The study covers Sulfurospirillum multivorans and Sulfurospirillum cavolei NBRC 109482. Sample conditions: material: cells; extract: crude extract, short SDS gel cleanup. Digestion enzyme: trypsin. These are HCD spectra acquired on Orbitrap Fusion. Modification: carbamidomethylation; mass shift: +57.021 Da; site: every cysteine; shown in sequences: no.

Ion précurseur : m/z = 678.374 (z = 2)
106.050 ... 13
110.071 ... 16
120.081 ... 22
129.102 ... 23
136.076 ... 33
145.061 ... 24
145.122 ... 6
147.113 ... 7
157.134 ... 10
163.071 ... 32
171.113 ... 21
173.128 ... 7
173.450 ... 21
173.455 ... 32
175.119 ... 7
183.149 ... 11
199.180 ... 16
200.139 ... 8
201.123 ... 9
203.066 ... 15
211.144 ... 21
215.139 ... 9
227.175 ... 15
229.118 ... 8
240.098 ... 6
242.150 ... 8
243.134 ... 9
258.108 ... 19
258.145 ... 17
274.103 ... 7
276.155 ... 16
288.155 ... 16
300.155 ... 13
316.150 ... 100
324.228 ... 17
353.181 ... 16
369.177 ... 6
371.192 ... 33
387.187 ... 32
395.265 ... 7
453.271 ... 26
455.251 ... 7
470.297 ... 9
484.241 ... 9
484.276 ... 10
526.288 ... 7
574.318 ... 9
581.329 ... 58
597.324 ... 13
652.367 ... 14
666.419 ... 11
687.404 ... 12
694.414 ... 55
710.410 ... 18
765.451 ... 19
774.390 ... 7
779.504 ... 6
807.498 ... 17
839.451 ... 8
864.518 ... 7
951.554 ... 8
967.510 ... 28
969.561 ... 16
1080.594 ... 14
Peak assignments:
| m/z | ion |
|---|---|
| 106.050 | y1 |
| 145.061 | y2-18 |
| 163.071 | y2 |
| 203.066 | b2 |
| 258.145 | y3-18 |
| 276.155 | y3 |
| 288.155 | a3 |
| 300.155 | int. DIA |
| 316.150 | b3 |
| 324.228 | int. PLL |
| 353.181 | int. LEQ-18 |
| 369.177 | b4-18 |
| 371.192 | int. LEQ |
| 387.187 | b4 |
| 395.265 | int. IAPL |
| 453.271 | int. PLLE |
| 484.241 | b5 |
| 484.276 | int. LLEQ |
| 581.329 | int. PLLEQ |
| 597.324 | b6 |
| 694.414 | int. PLLEQI |
| 710.410 | b7 |
| 839.451 | b8 |
| 951.554 | y9-18 |
| 967.510 | b9 |
| 969.561 | y9 |
| 1080.594 | b10 |
Proposed sequence: SDIAPLLEQILGS
Confidence in the match: 0.99
Elemental formula: C60H102N14O21; Theoretical neutral mass: 1354.7344 Da; Matched intensity: 57%; Backbone bonds with an ion: 11 of 12; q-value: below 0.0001